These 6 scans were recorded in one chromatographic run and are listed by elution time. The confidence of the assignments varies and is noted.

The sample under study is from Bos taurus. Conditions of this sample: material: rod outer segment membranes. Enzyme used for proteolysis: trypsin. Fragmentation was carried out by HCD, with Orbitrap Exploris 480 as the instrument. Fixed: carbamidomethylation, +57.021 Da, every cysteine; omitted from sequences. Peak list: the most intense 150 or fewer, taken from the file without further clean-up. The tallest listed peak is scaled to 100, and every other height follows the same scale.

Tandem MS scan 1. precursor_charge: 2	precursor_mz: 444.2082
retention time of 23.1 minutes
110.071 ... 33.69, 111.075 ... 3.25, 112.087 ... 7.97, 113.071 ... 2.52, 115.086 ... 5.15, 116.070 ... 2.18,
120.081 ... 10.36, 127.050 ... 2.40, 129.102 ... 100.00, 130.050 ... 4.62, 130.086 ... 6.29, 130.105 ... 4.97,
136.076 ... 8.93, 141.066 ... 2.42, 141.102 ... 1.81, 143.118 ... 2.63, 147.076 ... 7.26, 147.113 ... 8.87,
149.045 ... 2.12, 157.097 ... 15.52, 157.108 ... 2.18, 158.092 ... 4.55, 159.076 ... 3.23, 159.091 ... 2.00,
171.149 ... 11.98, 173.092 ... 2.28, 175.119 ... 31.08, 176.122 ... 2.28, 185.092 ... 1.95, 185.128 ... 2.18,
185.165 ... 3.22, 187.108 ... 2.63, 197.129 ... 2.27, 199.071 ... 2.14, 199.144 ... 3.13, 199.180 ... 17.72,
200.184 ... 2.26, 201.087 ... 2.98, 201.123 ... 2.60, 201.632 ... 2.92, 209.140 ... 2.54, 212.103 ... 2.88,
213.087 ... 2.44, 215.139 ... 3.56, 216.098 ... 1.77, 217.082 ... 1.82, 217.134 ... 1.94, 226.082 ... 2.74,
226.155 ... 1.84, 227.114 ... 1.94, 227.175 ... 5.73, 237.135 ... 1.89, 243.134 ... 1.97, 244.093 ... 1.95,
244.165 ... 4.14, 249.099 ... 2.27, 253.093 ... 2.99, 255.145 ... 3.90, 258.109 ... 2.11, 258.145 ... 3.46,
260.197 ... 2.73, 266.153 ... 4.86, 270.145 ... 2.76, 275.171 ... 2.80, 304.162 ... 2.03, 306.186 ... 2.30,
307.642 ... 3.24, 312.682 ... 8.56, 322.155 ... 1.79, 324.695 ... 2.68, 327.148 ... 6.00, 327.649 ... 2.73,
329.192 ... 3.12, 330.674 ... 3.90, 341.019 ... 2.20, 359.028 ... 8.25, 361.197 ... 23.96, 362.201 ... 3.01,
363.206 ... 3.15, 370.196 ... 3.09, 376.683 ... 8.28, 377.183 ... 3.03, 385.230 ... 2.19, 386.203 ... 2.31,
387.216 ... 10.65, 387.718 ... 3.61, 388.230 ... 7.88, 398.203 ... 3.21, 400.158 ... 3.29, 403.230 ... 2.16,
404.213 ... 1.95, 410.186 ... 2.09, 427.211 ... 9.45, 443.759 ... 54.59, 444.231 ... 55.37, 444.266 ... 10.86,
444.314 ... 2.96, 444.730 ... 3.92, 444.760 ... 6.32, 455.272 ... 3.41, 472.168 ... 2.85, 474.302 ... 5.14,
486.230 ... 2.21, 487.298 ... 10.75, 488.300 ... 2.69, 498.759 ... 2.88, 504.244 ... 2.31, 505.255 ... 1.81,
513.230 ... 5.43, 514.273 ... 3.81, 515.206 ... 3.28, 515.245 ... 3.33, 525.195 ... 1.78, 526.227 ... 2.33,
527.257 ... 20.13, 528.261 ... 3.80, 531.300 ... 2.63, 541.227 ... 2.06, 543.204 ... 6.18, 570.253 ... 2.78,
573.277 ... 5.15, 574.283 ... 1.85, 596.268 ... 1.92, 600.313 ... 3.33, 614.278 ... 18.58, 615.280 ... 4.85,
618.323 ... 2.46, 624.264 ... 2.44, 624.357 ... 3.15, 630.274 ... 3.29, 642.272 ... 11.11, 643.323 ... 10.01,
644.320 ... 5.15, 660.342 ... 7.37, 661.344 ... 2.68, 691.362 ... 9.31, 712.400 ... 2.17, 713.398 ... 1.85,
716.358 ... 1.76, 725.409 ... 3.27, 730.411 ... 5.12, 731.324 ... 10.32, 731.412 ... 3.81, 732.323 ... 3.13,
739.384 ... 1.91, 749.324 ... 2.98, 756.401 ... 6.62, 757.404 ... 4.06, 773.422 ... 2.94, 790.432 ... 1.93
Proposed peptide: no peptide assigned

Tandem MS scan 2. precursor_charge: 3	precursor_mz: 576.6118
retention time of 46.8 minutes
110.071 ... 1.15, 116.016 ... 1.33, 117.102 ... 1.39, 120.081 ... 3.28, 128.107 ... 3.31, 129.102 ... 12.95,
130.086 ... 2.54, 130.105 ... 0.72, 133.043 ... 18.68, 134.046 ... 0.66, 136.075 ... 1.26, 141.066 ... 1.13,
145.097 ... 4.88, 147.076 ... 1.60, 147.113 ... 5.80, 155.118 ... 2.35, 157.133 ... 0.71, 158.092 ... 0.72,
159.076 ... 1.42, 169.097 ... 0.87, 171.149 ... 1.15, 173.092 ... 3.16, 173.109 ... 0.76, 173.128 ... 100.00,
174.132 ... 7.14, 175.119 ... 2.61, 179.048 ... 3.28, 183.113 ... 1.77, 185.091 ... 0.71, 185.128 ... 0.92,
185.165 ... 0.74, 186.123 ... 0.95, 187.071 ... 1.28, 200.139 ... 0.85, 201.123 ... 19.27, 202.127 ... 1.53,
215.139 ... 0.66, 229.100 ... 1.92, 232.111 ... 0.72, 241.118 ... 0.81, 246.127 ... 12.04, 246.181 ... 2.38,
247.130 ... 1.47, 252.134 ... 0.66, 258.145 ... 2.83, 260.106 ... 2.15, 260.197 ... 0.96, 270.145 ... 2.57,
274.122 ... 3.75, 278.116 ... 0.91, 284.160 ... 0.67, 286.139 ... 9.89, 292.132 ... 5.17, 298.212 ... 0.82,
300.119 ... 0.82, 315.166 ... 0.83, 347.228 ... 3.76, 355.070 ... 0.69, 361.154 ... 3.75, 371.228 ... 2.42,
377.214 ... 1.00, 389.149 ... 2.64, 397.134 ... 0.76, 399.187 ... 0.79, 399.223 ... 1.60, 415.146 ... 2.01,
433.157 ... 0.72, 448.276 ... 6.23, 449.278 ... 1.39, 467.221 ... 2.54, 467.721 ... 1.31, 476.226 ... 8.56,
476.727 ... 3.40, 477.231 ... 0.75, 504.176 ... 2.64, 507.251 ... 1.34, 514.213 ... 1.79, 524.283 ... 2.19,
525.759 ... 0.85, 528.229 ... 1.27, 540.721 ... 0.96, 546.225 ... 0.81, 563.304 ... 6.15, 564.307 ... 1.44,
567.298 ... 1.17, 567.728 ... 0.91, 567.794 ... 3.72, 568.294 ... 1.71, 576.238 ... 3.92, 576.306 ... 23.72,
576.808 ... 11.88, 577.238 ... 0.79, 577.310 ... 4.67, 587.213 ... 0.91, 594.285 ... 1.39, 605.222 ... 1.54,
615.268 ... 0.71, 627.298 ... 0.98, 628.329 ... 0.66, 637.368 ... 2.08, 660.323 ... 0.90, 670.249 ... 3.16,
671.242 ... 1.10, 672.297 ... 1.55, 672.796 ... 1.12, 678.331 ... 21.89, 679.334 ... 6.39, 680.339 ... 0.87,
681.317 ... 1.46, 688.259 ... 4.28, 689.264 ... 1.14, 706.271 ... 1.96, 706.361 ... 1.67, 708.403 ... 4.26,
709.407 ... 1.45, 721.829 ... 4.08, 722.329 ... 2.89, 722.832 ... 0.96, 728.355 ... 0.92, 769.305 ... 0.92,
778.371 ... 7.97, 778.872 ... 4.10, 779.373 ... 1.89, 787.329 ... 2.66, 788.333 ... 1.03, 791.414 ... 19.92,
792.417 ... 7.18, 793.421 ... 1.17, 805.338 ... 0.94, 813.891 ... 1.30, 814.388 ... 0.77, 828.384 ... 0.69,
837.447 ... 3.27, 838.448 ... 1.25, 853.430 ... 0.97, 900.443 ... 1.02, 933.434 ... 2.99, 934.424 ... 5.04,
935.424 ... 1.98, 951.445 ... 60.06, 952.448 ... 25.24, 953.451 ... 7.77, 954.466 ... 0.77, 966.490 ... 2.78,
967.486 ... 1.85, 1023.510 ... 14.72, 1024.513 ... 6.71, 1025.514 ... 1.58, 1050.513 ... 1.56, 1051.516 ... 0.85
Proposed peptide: TALVERDDFSSGTSSR
Est. probability: 90%
Alternatives: none
Peak annotations:
120.08: imm F
145.10: a2
158.09: y1-17
173.09: b2
175.12: y1
507.25: y5
594.29: y6
672.30: y12^2
672.80: y12^2+i
681.32: y7
721.83: y13^2
722.33: y13^2+i
722.83: y13^2+2i
778.37: y14^2
778.87: y14^2+i
779.37: y14^2+2i
813.89: y15^2
814.39: y15^2+i
828.38: y8
900.44: b8
Apparently also in the isolation window: KGEEALFTTR, 2+, precursor 576.31. Ions: b2 186.12, b3 315.17, y3 377.21, y4 524.28, b6 628.33, y5 637.37, y6 708.40, y7 837.45, y8 966.49, y9 1023.51

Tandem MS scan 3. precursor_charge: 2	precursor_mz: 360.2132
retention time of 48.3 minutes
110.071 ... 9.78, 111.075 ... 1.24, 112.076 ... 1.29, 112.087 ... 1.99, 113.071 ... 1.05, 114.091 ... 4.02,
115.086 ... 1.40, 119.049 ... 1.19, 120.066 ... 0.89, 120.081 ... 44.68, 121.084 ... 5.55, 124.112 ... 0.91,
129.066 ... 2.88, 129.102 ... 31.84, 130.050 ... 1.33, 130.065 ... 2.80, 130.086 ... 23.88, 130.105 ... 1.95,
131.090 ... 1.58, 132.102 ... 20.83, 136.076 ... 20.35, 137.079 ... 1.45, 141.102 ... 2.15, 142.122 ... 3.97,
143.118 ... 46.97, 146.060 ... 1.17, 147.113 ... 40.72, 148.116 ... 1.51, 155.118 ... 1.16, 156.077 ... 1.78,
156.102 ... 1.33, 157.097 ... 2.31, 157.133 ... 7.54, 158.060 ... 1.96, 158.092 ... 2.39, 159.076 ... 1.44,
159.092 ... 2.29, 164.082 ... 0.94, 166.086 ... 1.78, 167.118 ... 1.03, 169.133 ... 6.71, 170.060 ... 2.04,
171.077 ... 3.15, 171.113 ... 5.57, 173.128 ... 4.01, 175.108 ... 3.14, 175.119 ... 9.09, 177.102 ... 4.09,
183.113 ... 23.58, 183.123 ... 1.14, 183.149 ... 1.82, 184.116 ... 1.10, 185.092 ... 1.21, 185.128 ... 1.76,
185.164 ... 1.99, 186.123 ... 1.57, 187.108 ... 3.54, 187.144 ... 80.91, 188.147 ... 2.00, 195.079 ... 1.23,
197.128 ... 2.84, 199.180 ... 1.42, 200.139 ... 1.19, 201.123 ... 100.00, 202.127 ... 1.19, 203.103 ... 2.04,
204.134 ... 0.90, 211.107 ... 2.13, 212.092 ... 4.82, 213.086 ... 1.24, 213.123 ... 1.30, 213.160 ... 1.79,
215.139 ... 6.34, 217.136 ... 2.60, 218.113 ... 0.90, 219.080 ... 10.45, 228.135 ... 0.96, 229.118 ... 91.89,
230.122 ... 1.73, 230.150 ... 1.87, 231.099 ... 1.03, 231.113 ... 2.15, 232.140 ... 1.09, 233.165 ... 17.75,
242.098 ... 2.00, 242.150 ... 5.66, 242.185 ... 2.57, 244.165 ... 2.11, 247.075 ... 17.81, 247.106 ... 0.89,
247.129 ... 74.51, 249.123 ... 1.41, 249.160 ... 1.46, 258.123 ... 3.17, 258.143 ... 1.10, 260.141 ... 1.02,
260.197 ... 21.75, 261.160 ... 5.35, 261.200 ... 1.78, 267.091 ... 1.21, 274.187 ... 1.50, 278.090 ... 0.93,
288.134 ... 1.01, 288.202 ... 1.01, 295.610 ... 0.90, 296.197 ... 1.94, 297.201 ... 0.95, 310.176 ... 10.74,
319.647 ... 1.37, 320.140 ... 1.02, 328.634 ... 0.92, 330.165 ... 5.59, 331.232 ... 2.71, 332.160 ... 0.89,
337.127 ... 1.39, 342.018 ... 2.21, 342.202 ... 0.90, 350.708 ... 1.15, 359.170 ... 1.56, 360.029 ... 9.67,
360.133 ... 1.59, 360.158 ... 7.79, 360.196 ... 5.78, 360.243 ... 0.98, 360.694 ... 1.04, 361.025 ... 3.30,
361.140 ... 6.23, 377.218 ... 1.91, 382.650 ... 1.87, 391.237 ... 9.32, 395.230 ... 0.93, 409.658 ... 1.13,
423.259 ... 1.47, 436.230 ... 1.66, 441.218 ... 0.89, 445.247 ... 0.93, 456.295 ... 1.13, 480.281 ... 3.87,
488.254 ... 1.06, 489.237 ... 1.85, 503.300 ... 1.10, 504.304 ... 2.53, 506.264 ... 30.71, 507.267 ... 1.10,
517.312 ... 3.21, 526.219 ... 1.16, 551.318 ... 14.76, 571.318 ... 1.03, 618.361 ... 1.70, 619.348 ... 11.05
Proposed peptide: no confident match

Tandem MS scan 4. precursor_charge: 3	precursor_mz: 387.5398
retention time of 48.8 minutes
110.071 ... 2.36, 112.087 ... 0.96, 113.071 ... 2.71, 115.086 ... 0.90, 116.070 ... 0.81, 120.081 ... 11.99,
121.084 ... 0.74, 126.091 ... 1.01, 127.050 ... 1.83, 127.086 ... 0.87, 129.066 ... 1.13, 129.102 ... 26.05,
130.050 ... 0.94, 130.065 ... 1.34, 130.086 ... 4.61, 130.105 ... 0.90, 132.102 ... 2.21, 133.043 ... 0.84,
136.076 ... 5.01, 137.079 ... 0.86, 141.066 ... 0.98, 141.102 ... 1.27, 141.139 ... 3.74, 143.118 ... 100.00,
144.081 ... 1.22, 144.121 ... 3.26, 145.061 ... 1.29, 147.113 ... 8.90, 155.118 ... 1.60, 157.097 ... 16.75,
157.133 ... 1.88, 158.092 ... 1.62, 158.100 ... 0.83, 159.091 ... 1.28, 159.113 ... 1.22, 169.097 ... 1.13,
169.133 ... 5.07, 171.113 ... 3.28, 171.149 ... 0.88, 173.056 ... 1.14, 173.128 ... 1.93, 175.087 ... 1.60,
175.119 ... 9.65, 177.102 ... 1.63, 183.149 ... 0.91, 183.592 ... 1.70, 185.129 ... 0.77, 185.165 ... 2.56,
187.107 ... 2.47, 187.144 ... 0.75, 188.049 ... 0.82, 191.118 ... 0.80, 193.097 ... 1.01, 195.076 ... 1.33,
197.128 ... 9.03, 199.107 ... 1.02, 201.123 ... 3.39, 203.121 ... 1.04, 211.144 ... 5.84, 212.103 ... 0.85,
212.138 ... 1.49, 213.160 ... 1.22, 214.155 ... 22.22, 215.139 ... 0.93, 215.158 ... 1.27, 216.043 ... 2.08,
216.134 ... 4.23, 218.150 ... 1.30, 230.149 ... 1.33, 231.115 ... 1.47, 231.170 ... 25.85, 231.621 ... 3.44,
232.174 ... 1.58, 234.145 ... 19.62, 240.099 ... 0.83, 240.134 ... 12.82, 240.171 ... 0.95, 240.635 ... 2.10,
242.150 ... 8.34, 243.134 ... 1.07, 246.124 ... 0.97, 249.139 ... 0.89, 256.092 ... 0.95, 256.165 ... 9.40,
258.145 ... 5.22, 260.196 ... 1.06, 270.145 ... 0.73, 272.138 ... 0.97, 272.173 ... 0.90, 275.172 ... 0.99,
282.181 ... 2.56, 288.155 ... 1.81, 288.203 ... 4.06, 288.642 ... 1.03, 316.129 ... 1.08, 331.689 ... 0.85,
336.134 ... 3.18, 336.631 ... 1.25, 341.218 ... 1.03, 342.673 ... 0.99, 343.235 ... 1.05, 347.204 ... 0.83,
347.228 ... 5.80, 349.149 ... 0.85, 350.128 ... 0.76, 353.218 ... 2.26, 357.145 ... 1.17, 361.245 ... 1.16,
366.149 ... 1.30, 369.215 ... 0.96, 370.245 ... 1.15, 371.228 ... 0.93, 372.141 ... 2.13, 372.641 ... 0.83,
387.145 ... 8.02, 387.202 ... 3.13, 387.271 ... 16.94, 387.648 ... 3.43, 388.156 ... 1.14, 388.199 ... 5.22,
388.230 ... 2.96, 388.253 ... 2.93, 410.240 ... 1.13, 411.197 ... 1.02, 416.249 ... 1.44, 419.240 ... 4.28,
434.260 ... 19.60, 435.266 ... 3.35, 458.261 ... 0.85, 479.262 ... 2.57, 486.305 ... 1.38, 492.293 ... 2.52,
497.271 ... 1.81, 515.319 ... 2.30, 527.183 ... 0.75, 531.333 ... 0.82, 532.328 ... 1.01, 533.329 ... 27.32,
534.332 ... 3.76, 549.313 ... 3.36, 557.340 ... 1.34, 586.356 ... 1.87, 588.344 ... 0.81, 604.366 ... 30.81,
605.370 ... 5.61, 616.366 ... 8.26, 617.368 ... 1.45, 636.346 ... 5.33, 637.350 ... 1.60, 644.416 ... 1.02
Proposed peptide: none found

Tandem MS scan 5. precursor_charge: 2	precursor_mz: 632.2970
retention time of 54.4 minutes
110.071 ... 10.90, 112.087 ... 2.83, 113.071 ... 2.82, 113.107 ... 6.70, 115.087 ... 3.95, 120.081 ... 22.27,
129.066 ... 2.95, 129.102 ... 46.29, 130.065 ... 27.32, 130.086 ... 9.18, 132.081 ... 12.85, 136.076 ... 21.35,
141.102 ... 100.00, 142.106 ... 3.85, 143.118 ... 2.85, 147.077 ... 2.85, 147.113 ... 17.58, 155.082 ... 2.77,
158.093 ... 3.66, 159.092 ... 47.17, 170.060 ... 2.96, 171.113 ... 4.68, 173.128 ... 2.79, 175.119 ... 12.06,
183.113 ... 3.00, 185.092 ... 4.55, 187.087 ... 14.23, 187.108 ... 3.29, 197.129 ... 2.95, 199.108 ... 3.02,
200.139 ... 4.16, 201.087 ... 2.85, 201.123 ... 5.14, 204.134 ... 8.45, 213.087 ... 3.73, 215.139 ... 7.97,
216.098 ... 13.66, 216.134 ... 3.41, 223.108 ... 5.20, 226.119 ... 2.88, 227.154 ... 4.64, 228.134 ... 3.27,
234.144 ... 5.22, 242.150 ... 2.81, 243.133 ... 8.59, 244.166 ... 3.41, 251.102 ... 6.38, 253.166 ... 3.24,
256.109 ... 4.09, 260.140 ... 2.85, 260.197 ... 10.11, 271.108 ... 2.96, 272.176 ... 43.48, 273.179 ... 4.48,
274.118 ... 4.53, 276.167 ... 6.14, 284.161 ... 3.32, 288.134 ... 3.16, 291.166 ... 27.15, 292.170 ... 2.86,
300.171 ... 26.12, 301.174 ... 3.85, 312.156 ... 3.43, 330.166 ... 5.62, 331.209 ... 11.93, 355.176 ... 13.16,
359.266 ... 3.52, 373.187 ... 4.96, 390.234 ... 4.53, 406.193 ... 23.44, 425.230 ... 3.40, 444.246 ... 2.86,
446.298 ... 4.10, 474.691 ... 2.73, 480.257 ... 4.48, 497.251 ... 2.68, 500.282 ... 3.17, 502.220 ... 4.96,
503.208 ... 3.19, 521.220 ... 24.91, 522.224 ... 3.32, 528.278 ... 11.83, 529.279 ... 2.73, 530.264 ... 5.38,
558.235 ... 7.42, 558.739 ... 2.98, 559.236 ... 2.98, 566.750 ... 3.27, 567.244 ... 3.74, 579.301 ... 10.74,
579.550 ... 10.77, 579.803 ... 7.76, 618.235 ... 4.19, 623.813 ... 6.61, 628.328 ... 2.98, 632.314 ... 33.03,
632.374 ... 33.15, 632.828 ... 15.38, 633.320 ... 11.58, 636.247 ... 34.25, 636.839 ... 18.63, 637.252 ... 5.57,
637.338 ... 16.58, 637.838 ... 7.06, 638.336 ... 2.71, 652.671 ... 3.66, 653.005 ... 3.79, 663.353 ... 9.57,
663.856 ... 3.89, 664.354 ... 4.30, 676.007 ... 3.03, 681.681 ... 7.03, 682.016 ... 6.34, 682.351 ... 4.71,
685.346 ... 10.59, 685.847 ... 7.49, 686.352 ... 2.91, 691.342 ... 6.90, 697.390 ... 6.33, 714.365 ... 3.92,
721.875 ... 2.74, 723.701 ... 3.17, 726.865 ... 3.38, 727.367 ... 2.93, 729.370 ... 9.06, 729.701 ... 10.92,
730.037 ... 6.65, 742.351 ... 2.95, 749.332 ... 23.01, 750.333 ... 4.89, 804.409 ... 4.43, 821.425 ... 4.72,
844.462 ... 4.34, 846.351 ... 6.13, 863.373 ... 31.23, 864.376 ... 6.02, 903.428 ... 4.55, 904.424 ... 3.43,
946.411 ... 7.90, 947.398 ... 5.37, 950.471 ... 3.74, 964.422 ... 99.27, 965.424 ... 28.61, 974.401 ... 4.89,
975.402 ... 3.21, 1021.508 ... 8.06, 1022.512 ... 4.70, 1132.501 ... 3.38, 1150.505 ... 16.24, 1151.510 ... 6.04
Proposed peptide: no confident match

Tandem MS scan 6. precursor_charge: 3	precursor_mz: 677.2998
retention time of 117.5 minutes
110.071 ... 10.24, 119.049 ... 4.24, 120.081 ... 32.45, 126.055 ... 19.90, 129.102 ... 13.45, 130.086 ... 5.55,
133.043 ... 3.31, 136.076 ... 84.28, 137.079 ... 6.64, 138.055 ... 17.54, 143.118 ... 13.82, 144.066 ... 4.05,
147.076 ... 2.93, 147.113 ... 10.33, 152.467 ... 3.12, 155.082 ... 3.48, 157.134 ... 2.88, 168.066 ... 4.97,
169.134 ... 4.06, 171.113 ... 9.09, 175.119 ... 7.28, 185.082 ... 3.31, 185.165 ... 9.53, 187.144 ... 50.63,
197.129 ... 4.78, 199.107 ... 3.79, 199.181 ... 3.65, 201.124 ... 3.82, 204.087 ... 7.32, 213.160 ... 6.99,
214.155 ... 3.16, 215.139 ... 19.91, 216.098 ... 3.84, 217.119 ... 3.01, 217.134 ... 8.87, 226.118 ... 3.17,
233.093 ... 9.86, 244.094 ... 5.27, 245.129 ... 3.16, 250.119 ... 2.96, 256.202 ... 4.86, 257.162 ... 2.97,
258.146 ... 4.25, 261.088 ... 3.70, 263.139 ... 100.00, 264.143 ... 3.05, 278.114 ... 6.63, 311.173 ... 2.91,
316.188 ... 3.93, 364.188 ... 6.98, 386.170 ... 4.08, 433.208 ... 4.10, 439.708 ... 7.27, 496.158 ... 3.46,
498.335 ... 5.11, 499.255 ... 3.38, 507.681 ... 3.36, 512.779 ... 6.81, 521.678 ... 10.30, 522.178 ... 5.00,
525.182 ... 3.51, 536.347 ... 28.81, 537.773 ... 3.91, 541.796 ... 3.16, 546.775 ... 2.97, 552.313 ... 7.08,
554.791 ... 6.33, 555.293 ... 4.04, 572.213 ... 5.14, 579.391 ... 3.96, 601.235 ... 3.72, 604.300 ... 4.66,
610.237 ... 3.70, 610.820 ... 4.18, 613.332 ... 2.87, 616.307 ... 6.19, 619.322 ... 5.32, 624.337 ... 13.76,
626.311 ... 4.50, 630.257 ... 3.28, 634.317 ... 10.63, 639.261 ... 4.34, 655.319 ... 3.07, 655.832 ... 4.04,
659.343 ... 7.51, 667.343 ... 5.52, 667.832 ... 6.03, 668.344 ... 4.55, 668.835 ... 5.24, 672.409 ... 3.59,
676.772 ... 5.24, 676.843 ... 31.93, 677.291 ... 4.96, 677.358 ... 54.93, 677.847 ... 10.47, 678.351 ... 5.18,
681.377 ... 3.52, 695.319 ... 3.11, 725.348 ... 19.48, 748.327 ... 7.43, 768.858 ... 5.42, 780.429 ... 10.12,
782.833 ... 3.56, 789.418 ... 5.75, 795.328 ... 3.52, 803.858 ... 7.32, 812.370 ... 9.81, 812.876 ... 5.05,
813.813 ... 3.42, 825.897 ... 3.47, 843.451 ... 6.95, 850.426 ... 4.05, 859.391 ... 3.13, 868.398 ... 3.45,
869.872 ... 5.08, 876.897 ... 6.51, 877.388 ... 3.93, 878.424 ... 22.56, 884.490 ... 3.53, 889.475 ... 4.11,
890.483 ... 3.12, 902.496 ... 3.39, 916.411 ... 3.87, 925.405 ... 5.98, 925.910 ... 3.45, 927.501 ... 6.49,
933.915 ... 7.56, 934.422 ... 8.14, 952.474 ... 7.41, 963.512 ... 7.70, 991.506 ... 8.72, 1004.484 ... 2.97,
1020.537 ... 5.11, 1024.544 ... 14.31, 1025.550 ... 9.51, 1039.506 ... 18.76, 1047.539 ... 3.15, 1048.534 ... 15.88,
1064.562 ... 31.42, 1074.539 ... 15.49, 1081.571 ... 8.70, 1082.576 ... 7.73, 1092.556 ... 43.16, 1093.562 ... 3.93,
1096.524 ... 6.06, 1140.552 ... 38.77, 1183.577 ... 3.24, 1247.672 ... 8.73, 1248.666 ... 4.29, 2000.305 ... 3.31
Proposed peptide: unknown